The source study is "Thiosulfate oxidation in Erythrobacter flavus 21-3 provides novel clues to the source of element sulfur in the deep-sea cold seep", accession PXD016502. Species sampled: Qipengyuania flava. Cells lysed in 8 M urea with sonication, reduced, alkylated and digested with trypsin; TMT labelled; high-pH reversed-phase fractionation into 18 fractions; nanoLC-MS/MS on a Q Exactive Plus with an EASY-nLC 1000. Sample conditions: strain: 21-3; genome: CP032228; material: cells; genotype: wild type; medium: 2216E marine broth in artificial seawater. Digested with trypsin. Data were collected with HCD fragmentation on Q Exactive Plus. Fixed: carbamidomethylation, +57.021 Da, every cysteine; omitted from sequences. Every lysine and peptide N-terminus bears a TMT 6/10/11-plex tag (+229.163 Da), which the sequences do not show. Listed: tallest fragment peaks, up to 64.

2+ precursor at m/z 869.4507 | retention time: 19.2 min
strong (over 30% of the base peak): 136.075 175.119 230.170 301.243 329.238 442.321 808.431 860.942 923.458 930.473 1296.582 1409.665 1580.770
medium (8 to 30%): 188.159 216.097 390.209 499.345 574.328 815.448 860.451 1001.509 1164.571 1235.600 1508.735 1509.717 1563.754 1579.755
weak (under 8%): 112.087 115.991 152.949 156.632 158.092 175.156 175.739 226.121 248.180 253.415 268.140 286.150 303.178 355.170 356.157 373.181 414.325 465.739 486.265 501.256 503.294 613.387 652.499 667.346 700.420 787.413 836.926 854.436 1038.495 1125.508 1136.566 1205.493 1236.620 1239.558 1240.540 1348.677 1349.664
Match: VLGNSDDAYALSQR (near certain, 99%)
PTMs: only the fixed ones
Elemental formula: C71[13C]4H121N20[15N]O26
Monoisotopic mass: 1736.8896 Da
Bond coverage: 13 of 13
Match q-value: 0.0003
Observed mass: 1736.887 Da
Peak identities: [(230.170, "intact tag"), (329.238, "b1"), (808.431, "y7"), (301.243, "a1"), (1409.665, "y13"), (930.473, "b7"), (923.458, "y8"), (1296.582, "y12"), (442.321, "b2"), (175.119, "y1"), (860.942, "precursor-NH3 2+"), (136.075, "imm. Y"), (1001.509, "b8"), (815.448, "b6"), (860.451, "precursor-H2O 2+"), (1164.571, "b9"), (1235.600, "b10"), (390.209, "y3"), (499.345, "b3"), (574.328, "y5"), (216.097, "SQ internal"), (158.092, "y1-NH3"), (1239.558, "y11"), (303.178, "y2"), (613.387, "b4"), (286.150, "y2-NH3"), (503.294, "y4"), (700.420, "b5"), (1125.508, "y10"), (373.181, "y3-NH3"), (414.325, "a2"), (1038.495, "y9"), (486.265, "y4-NH3"), (112.087, "imm. R-NH3")]